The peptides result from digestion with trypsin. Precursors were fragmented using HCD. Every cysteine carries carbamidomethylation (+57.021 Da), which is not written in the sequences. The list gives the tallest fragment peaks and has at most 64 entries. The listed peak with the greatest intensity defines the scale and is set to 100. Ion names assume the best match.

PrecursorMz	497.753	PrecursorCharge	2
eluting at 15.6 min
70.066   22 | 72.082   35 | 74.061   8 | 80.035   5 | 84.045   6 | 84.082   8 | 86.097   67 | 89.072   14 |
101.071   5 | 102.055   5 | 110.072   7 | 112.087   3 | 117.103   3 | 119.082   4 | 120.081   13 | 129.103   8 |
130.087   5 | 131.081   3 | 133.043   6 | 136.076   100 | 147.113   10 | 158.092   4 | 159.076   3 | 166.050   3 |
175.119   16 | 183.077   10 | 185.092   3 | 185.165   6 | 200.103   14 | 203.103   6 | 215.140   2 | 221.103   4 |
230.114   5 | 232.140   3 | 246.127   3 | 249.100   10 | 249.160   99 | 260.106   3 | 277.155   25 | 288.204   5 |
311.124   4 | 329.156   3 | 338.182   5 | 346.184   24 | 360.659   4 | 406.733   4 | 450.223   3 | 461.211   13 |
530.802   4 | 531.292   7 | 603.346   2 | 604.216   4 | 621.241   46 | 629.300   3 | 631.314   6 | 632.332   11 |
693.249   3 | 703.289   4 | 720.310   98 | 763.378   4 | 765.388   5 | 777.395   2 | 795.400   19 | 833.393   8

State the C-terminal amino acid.
Arginine [R].

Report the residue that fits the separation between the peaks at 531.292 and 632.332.
The interval measures 101.040 and matches threonine (T), residue mass 101.048.

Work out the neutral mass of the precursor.
993.491 Da [(m/z − 1.00728) × 2].

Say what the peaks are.
175.119 = y1, 288.204 = y2, 531.292 = y5, 632.332 = y6, 795.400 = y7, 200.103 = b2, 158.092 = y1-NH3, 777.395 = y7-H2O, 183.077 = b2-NH3, 74.061 = Imm-T, 84.045 = Imm-E-H2O, 86.097 = Imm-L/I, 101.071 = Imm-Q, 102.055 = Imm-E, 112.087 = Imm-R-NH3, 136.076 = Imm-Y

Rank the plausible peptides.
AQYTGGELR [near certain, 99%]

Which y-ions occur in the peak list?
y1, y2, y5, y6 and y7.